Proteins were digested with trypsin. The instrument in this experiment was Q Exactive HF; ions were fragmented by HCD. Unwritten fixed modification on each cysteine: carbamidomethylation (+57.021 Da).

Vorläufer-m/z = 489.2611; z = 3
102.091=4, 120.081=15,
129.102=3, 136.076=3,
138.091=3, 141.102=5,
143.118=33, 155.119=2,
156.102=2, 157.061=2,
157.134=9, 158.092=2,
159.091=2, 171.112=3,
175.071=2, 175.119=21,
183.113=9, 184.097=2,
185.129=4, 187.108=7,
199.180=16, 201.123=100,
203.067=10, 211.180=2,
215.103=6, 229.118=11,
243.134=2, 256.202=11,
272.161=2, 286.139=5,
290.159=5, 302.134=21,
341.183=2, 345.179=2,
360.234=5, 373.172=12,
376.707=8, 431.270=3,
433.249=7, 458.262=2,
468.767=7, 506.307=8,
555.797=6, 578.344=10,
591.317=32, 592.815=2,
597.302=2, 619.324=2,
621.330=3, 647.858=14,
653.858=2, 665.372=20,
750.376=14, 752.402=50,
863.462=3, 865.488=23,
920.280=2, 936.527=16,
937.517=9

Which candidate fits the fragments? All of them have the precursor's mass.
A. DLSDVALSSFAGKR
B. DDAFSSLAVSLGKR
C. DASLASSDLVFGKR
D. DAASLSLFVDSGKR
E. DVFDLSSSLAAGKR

Choose A, DLSDVALSSFAGKR. Count of matched b and y ions: 13 for A, 2 for B, 2 for C, 2 for D and 4 for E.

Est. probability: 99%
Peak identities: imm F (120.08); VA-CO internal (143.12); SS-H2O internal (157.06); AL-CO internal (157.13); y1-NH3 (158.09); VA internal (171.11); SS internal (175.07); y1 (175.12); AL internal (185.13); DV-CO internal (187.11); a2 (201.12); SD internal (203.07); DV internal (215.10); b2 (229.12); ALS internal (272.16); DVA internal (286.14); SDV internal (302.13); y3 (360.23); SDVA internal (373.17); y7++ (376.71); y4 (431.27); y8++ (433.25); y9++ (468.77); y5 (578.34); y12++ (619.32); y6 (665.37); y7 (752.40); y8 (865.49); y9 (936.53)